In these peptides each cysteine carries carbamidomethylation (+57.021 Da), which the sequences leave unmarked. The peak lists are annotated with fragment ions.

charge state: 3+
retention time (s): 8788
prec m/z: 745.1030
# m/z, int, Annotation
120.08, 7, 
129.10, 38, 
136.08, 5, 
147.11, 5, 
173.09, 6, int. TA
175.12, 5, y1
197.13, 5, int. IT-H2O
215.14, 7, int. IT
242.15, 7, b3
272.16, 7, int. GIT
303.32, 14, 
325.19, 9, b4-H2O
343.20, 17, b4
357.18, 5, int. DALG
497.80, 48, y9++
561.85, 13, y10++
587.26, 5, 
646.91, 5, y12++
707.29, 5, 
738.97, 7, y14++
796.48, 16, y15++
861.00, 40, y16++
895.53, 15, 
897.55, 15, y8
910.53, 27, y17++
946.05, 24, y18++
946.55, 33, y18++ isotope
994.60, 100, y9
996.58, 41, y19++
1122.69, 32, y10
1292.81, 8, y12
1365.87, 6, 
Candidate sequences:
1) AGITAVEDALGIKPPLNALLTR, probability 0.99
Modified residues: none
Calculated monoisotopic mass: 2232.2842 Da
Precursor mass error: +1.3 ppm
Explained intensity: 83%
Bonds covered: 11 of 21
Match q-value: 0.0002
Source protein: Quinone-reactive Ni/Fe-hydrogenase large chain (NAMH_0575, B9L8N3)
Stretches of unproven order: A1-I3, A9-L10, G11-I12, P15-T21

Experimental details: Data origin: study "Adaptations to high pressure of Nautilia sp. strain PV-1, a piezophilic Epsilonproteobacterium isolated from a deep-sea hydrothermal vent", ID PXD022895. Sample: Nautilia sp. PV-1. Experimental condition: strain: PV-1; material: cells; genome: NZ_CP026530. Digestion of the proteins employed trypsin. Spectra were acquired on Q Exactive HF.